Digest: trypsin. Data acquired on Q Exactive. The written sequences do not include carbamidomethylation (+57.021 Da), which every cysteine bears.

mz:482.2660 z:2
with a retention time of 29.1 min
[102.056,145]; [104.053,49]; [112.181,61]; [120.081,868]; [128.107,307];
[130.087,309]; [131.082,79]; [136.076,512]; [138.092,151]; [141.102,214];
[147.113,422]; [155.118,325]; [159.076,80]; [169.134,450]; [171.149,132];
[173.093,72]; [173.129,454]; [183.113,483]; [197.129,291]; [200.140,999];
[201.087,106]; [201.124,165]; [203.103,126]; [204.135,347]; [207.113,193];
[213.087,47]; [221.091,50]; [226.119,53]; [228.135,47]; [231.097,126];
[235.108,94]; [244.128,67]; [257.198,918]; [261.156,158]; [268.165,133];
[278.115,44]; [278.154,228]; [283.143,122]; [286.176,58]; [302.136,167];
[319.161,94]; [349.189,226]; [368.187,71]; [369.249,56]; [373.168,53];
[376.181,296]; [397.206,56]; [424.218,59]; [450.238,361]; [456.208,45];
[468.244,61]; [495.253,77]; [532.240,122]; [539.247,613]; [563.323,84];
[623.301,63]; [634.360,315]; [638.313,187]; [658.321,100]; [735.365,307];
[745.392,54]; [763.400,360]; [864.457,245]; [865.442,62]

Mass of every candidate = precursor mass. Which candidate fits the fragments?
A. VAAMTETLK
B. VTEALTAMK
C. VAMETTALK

Answer: B
b and y ions matched: 3 for A, 9 for B and 4 for C.

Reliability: 0.99
Peak identities: y1 (147.113), y2 (278.154), y3 (349.189), y4 (450.238), y5 (563.323), y6 (634.360), y7 (763.400), y8 (864.457), b2 (201.124), y1-NH3 (130.087), y7-H2O (745.392), y8-NH3++ (424.218), b2-H2O (183.113), a2 (173.129), int. ALT-H2O (268.165), int. ALT (286.176), int. TEA (302.136), immonium E (102.056), immonium M (104.053)